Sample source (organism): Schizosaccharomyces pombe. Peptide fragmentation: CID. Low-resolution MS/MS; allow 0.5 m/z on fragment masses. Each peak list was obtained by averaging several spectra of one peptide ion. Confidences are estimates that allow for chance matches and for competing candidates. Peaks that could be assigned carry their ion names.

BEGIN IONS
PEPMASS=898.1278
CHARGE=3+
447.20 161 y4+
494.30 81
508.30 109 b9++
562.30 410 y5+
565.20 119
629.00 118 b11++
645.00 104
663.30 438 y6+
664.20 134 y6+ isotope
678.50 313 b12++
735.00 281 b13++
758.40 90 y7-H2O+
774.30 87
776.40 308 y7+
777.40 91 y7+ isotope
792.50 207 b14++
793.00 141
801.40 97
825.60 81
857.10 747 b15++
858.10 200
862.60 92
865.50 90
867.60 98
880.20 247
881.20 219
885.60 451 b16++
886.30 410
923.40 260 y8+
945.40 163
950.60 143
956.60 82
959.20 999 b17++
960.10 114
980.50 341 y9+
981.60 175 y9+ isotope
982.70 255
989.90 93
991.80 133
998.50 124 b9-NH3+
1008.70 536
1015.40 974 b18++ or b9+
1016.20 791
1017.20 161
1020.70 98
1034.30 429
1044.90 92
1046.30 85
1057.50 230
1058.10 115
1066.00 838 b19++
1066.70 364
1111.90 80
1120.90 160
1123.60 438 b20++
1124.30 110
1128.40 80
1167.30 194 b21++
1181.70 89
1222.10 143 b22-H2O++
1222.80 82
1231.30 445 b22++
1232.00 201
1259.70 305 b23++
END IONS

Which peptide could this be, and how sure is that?
AHHDITNLLLQVLDEGFLTDSQGR (0.99)

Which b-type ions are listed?
b9, b11, b12, b13, b14, b15, b16, b17, b19, b20, b21, b22 and b23.

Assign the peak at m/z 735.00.
m/z 735.00: b13++, the first 13 residues (AHHDITNLLLQVL), charge 2+.